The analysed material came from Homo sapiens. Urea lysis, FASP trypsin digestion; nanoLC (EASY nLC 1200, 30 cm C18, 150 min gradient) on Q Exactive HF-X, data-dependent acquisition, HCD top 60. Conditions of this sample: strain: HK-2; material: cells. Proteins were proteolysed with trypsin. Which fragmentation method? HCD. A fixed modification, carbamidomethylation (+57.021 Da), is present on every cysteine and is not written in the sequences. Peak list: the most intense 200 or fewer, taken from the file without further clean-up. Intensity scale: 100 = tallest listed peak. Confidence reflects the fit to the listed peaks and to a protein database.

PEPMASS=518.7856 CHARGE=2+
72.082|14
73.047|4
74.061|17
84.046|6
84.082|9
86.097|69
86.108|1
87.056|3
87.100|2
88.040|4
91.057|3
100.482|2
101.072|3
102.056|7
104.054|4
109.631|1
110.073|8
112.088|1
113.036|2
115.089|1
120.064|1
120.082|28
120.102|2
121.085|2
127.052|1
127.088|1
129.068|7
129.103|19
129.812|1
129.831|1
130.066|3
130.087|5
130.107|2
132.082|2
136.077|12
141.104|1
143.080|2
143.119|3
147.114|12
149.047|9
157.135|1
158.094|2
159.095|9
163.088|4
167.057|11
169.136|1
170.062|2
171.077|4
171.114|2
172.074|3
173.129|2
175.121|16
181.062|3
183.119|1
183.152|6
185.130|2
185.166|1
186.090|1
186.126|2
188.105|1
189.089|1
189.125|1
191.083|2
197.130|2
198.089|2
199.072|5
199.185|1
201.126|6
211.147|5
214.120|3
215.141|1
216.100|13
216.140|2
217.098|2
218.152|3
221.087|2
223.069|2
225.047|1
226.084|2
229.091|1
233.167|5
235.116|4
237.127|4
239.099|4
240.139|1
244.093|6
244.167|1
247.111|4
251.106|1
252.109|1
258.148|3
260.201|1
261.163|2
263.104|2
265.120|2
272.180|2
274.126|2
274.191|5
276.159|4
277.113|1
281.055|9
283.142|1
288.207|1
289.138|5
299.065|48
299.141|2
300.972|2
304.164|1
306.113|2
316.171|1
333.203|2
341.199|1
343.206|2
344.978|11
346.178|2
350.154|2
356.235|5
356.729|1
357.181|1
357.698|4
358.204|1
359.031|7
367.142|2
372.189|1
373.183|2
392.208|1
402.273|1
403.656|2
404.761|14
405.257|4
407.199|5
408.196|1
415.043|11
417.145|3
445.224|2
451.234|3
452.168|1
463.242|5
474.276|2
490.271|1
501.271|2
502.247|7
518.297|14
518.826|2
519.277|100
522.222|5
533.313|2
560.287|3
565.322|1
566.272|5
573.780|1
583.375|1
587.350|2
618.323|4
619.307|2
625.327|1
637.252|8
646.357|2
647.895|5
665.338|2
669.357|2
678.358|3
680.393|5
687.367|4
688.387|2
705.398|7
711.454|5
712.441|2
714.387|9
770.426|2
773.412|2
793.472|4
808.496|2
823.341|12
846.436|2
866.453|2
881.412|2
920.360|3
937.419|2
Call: NEIFMAIAK (possible)
Peak assignments: [(84.046, "immonium E-H2O"), (84.082, "immonium K-NH3"), (86.097, "immonium L/I"), (87.056, "a1"), (87.100, "immonium L/I isotope"), (102.056, "immonium E"), (104.054, "immonium M"), (120.082, "immonium F"), (121.085, "immonium F isotope"), (129.103, "y1-H2O"), (130.087, "y1-NH3"), (147.114, "y1"), (201.126, "y2-NH3"), (216.100, "a2"), (218.152, "y2"), (226.084, "b2-H2O"), (244.093, "b2"), (316.171, "int. MAI"), (350.154, "int. FMA"), (357.181, "b3"), (402.273, "y4"), (463.242, "int. IFMA"), (533.313, "y5"), (680.393, "y6"), (793.472, "y7")]